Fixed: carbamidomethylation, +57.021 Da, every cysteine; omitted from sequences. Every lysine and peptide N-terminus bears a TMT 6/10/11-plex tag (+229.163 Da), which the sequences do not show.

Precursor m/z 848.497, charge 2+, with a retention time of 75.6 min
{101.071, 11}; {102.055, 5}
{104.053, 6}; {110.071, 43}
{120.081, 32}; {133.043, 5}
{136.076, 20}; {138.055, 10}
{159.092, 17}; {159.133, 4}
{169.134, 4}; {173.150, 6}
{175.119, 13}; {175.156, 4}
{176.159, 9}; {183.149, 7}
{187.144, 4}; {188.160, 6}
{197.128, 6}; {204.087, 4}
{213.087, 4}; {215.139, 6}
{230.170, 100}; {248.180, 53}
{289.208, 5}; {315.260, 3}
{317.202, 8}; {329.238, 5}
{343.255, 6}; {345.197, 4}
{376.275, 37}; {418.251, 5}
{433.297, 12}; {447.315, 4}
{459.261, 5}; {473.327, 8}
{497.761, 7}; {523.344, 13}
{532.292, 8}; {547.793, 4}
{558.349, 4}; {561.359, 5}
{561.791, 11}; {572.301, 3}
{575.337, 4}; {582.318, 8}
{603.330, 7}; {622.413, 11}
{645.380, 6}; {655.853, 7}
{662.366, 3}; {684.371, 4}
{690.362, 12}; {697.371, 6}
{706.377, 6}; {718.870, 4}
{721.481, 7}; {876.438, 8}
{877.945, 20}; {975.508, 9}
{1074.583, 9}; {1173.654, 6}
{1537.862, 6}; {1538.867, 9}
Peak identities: 120.08 immonium F, 159.09 immonium W, 230.17 intact tag, 289.21 a1, 317.20 b1, 376.28 y1, 418.25 b2, 523.34 y2, 532.29 b3, 575.34 a4, 603.33 b4, 622.41 y3, 662.37 a5, 690.36 b5, 721.48 y4, 876.44 b6, 975.51 b7, 1074.58 b8, 1173.65 b9
Top hit: STNASWVVVFK (prob. 99%)
Modifications: only the fixed ones; Formula: C74[13C]8H128N16[15N]2O20; Bond coverage: 10 of 10; Neutral mass: 1694.979 Da; Residues the ladder does not order: none

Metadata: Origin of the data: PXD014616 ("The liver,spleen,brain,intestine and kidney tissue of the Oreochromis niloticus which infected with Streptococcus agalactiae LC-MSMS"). The biological source of the sample is Oreochromis niloticus niloticus. Sample details: fraction: 10. Digested with trypsin. These are HCD spectra acquired on Q Exactive.